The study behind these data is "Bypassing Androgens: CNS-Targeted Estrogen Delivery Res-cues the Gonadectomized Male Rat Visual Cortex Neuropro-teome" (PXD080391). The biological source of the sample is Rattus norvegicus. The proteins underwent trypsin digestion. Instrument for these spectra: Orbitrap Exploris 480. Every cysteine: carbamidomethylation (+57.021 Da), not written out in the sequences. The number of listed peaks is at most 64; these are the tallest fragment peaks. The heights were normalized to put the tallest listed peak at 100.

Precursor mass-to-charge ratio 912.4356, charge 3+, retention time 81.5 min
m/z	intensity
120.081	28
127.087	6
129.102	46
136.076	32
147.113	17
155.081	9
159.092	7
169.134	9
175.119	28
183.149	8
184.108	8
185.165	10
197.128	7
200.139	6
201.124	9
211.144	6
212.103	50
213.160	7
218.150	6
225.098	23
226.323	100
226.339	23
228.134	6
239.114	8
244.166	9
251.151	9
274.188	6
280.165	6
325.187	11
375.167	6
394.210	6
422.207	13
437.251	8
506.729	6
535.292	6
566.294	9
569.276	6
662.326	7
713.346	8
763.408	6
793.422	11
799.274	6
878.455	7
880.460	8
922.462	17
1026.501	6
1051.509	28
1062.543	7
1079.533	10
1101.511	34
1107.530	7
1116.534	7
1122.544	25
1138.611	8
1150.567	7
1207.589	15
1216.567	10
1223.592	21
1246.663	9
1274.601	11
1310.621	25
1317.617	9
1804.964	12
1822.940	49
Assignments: 136.076 is imm(Y); 175.119 is y1+; 274.188 is y2+; 325.187 is int PNL; 375.167 is b3+; 437.251 is y3+; 566.294 is y4+; 569.276 is b5+; 793.422 is y6+; 922.462 is y7+; 1051.509 is y8+; 1101.511 is b11+; 1122.544 is y9+; 1223.592 is y10+; 1310.621 is y11+
Peptide candidates: {"YPNPPMGSVSAPNLSTAEENLEYVR": "99%"}
Bonds covered: 13 of 24
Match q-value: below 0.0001
From protein: Crk-like protein (Crkl, Q5U2U2)
Protein positions: 105-129
Observed mass: 2734.285 Da
Stretches of unproven order: Y1-N3, M6-A11, P12-L14, N20-L21